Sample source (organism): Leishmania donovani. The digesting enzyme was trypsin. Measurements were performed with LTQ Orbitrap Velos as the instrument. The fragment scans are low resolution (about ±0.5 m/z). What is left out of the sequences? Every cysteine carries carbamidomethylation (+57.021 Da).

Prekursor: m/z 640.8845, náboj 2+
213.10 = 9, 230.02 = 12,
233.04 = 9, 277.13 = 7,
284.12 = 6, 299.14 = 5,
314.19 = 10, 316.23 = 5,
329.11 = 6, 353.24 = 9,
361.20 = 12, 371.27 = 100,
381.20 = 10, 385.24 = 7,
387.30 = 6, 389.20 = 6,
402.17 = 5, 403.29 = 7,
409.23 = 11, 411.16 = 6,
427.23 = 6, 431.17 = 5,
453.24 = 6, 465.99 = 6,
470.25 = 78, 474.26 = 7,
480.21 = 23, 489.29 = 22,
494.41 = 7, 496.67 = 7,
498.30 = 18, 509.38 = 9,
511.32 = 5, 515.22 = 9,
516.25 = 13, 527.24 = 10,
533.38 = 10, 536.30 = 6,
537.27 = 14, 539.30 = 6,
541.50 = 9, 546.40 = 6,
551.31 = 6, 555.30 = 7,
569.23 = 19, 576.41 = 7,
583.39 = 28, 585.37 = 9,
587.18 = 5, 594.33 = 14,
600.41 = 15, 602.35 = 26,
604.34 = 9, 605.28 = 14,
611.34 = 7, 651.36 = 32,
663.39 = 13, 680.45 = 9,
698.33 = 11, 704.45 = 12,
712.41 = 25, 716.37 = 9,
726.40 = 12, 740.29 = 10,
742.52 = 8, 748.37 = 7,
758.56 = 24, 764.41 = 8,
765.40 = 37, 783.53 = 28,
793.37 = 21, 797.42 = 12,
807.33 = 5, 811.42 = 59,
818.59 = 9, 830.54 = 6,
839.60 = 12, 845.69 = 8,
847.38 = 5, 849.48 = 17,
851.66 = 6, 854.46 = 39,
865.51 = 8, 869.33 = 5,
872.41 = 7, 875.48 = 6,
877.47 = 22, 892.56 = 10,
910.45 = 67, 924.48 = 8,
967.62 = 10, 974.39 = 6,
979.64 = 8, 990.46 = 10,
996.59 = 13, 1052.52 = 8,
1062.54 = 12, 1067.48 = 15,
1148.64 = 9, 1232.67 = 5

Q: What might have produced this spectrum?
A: ELALAAELVPVR
ID confidence: 0.99

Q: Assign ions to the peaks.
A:
b(3): 314.19
y(3)-H2O: 353.24
y(3): 371.27
b(4)-H2O: 409.23
b(4): 427.23
y(4)-NH3: 453.24
y(4): 470.25
b(5)-H2O: 480.21
b(5): 498.30
b(6)-H2O: 551.31
b(6): 569.23
y(11)++: 576.41
y(5): 583.39
b(7): 698.33
y(6): 712.41
y(7): 783.53
b(8)-H2O: 793.37
b(8): 811.42
y(8): 854.46
b(9)-H2O: 892.56
b(9): 910.45
y(9): 967.62

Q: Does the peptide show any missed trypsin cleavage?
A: None.

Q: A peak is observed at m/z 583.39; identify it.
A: The annotation at m/z 583.39 is y(5), which stands for the last 5 residues (LVPVR), charge 1+.

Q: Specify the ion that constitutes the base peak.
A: Identity of m/z 371.27: y(3) - the last 3 residues (PVR), charge 1+.

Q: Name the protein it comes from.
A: Uncharacterized protein (LdCL_320008500, A0A3Q8ICW8), residues 88 to 99; number of other genes with the same peptide: 2.